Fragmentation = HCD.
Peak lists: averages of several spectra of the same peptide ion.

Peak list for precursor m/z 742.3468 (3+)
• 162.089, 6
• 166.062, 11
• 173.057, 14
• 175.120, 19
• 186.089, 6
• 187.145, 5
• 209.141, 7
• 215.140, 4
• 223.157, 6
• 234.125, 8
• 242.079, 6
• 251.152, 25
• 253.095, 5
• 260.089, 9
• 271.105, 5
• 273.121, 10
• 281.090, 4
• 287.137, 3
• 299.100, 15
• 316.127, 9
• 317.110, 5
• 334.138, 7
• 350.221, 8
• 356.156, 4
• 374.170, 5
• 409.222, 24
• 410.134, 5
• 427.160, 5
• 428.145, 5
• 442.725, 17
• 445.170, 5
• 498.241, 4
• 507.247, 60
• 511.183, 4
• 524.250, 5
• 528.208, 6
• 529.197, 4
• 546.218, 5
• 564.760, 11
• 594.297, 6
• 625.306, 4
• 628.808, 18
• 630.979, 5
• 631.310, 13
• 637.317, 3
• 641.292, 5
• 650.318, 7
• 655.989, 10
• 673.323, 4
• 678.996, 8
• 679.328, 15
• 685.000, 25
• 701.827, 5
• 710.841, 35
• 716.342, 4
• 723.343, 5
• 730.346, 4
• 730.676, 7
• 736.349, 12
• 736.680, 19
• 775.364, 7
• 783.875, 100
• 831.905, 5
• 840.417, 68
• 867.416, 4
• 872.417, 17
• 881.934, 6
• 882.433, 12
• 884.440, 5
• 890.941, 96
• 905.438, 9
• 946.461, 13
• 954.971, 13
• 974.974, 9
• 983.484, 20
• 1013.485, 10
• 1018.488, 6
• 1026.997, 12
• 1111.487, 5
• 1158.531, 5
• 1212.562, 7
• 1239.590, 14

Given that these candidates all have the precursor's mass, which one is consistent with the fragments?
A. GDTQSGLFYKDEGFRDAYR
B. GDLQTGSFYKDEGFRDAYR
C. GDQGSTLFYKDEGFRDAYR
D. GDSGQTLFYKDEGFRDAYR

D. Matched b and y ions stand at 15 for A, 13 for B, 17 for C and 21 for D.

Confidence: secure, 99%
Interpreted peaks:
b2	173.057
y1	175.120
internal GQ	186.089
internal TL-CO	187.145
internal TL	215.140
b3-H2O	242.079
b3	260.089
internal SGQ	273.121
internal GQT	287.137
b4-H2O	299.100
internal EGF-H2O	316.127
b4	317.110
internal EGF	334.138
internal SGQT	374.170
y3	409.222
b5-H2O	427.160
b5-NH3	428.145
y7^2+	442.725
b5	445.170
y8-H2O^2+	498.241
y8^2+	507.247
y4	524.250
b6-H2O	528.208
b6-NH3	529.197
b6	546.218
y9^2+	564.760
y10^2+	628.808
b7-H2O	641.292
y16^3+	655.989
y17^3+	685.000
y11-NH3^2+	701.827
y18^3+	723.343
prec-H2O^3+	736.349
prec-NH3^3+	736.680
y12-NH3^2+	775.364
y12^2+	783.875
y13-NH3^2+	831.905
y13^2+	840.417
y7-NH3	867.416
y14-H2O^2+	881.934
y14-NH3^2+	882.433
y7	884.440
y14^2+	890.941
y15-NH3^2+	946.461
y15^2+	954.971
y16-NH3^2+	974.974
y16^2+	983.484
y8	1013.485
y17-NH3^2+	1018.488
y17^2+	1026.997
y9-NH3	1111.487
b11	1212.562
y10-NH3	1239.590